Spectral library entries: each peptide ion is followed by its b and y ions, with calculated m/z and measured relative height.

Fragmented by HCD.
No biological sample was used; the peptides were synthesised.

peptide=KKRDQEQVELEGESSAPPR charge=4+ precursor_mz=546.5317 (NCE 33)
129.102 10 b2++
175.119 18 y1
185.116 19 y3++
220.634 4 y4++
264.150 2 y5++
272.172 11 y2
307.666 3 y6++
369.224 100 y3
381.204 2 b9+++
393.217 1 b6++
440.262 36 y4
457.246 7 b7++
480.920 2 b12+++
506.780 15 b8++
527.294 35 y5
552.944 2 b14+++
571.302 47 b9++
614.326 37 y6
627.844 42 b10++
635.817 1 y12++
692.365 38 b11++
720.876 40 b12++
743.368 2 y7
764.368 2 y14++
785.397 24 b13++
800.390 5 y8
828.913 4 b14++
872.429 3 b15++
913.485 2 b7
1012.553 2 b8
1141.596 2 b9

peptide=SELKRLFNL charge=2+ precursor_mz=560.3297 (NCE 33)
132.102 16 y1
217.082 100 b2
246.145 20 y2
330.166 8 b3
364.227 6 b6++
393.213 6 y3
395.750 21 y6++
437.761 13 b7++
452.292 75 y7++
494.782 25 b8++
516.814 14 y8++
614.362 19 b5
662.398 43 y5
727.446 19 b6
790.493 90 y6
874.515 34 b7
903.577 90 y7
988.557 18 b8

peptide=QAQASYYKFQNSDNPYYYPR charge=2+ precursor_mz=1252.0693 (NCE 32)
175.119 11 y1
200.103 16 b2
272.172 68 y2
328.162 30 b3
399.199 16 b4
435.235 54 y3
486.231 5 b5
598.298 24 y4
649.294 11 b6
761.362 5 y5
812.357 11 b7
846.394 11 y13++
858.414 70 y6
927.926 5 y14++
972.457 100 y7
1009.458 3 y15++
1052.974 5 y16++
1087.521 24 b9
1088.492 27 y17++
1152.521 5 y18++
1174.516 24 y9
1215.579 11 b10
1288.559 32 y10
1416.618 30 y11
1531.681 5 b13
1563.686 43 y12
1691.781 11 y13

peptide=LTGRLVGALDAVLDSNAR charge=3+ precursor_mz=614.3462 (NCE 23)
215.139 2 b2
338.175 7 y6++
360.199 4 y3
384.740 4 b8++
387.709 7 y7++
423.227 3 y8++
441.282 3 b9++
447.231 16 y4
480.741 2 y9++
498.795 32 b10++
534.314 73 b11++
562.258 68 y5
583.848 41 b12++
640.390 11 b13++
675.342 100 y6
697.904 5 b14++
768.473 11 b8
774.410 24 y7
813.950 3 y16++
845.448 8 y8
881.557 7 b9
960.474 11 y9
996.584 8 b10
1067.621 27 b11
1166.689 10 b12

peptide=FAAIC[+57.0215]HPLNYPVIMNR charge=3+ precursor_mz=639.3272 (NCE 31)
175.119 9 y1
219.113 58 b2
289.162 3 y2
290.150 22 b3
365.207 30 y6++
403.234 2 b4
420.202 18 y3
446.739 9 y7++
512.755 6 b9++
533.286 49 y4
563.265 2 b5
594.287 5 b10++
608.829 7 y10++
632.355 30 y5
677.358 11 y11++
692.348 7 b12++
700.324 12 b6
729.408 100 y6
757.374 19 y12++
797.376 2 b7
813.916 9 y13++
814.410 8 b14++
849.434 54 y14++
871.431 5 b15++
884.953 23 y15++
892.471 20 y7
910.460 3 b8
1006.514 15 y8
1024.503 22 b9
1119.598 5 y9
1187.567 11 b10
1216.651 67 y10
1353.710 6 y11

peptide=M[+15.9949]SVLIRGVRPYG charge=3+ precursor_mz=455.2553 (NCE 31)
235.075 3 b2
334.143 2 b3
336.155 3 y3
402.727 7 y7++
459.269 31 y8++
492.257 2 y4
515.811 100 y9++
565.346 41 y10++
608.862 41 y11++
648.346 4 y6

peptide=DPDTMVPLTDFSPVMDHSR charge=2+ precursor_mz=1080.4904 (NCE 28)
175.119 2 y1
213.087 2 b2
262.151 2 y2
328.114 4 b3
399.210 12 y3
429.162 18 b4
560.202 43 b5
645.277 2 y5
646.290 1 y11++
659.271 84 b6
751.359 28 y13++
800.893 8 y14++
841.398 14 y7
869.407 2 b8
916.937 4 y16++
928.431 7 y8
970.455 2 b9
974.451 4 y17++
1022.977 19 y18++
1075.499 14 y9
1190.526 10 y10
1291.574 11 y11
1404.658 2 y12
1501.710 100 y13
1600.779 7 y14